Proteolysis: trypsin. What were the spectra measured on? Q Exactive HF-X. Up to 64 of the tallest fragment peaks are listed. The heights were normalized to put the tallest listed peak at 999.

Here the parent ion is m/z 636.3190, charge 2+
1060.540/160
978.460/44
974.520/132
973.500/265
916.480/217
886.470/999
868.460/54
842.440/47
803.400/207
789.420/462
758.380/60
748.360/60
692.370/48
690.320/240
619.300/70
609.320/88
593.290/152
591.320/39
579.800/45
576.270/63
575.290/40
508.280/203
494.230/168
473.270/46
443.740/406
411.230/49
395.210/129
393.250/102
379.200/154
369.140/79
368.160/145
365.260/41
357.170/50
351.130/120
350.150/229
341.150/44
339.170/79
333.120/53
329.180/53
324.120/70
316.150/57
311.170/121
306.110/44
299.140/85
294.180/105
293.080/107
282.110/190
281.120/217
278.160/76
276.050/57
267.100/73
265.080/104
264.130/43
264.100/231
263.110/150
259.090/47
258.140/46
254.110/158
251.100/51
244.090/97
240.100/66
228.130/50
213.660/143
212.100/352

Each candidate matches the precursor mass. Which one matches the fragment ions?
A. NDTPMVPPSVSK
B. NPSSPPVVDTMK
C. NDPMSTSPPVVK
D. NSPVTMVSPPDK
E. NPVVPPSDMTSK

It is B, NPSSPPVVDTMK.

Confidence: very high, 99%
Labelled peaks: 886.470 is y8; 789.420 is y7; 443.740 is y8²⁺; 212.100 is b2; 973.500 is y9; 281.120 is b3-H2O; 508.280 is internal PPVVD; 282.110 is b3-NH3; 494.230 is y4; 1060.540 is y10; 379.200 is y3; 593.290 is y5; 368.160 is b4-H2O; 395.210 is y7²⁺; 294.180 is internal PPV; 393.250 is internal PPVV; 299.140 is b3; 369.140 is b4-NH3; 576.270 is y5-NH3; 316.150 is internal VDT; 868.460 is y8-H2O; 692.370 is y6; 575.290 is y5-H2O